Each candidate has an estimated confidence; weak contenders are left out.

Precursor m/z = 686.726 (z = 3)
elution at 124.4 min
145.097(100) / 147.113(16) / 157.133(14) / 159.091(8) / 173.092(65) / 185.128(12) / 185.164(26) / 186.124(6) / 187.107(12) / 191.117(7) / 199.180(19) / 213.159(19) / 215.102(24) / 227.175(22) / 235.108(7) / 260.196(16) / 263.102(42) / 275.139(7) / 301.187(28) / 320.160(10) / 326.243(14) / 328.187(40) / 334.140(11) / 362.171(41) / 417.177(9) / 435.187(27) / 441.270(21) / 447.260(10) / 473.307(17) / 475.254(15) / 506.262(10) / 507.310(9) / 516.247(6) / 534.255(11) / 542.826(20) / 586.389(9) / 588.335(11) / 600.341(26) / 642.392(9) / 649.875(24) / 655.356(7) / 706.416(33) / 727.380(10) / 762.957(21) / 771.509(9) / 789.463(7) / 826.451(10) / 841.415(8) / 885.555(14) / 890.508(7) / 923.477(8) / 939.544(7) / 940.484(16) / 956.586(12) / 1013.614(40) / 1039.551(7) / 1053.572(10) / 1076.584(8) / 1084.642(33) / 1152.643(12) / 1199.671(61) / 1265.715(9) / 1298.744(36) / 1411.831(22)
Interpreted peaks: y1 +K = 147.113; y2 +I = 260.196; y4 +NV = 473.307; y5 +I = 586.389; y6 +K[+57.0215] = 771.509; y7 +N = 885.555; y8 +A = 956.586; y9 +G = 1013.614; y9 2+ = 507.310; y10 +A = 1084.642; y10 2+ = 542.826; y11 +D = 1199.671; y11 2+ = 600.341; y12 +V = 1298.744; y12 2+ = 649.875; y13 +L = 1411.831; y13 2+ = 706.416; y14 2+ +I = 762.957; b2 +TA = 173.092; b3 +F = 320.160; b4 +D = 435.187; b5 +V = 534.255; b4-H2O = 417.177; b5-H2O = 516.247; a2 = 145.097; a5 = 506.262; internal VI-CO = 185.164; internal DV-CO = 187.107; internal IL-CO = 199.180; internal VI = 213.159; internal DV = 215.102; internal IL = 227.175; internal FD-CO = 235.108; internal FD = 263.102; internal VIL = 326.243; internal DVI = 328.187; internal AFD = 334.140; internal FDV = 362.171; internal DVIL = 441.270; internal FDVI = 475.254
Peptide call: TAFDVILVDAGANK[+57.0215]INVIK
Certainty: 0.90
PTMs: carbamidomethylation on K14 | Elemental formula: C93H156N24O28 | Calculated monoisotopic mass: 2057.1521 Da | Cleavages seen: 16 of 18 | Protein: Large ribosomal subunit protein bL12 (rplL, Q6MJ06)

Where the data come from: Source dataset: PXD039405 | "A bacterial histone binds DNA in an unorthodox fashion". Whole cell extracts or sucrose-gradient fractions digested with LysC/trypsin (iST PreOmics kit); nano-LC C18 with DMSO/formic acid gradients; data-dependent positive mode on Q Exactive (HCD) or LTQ Orbitrap Velos (CID); MaxQuant label-free quantification. Sample details: organism: Bdellovibrio bacteriovorus; material: cells; extract: whole cell extract; method: Q Exactive, HCD, 120 min gradient. The protease here was trypsin. Fragmentation = HCD.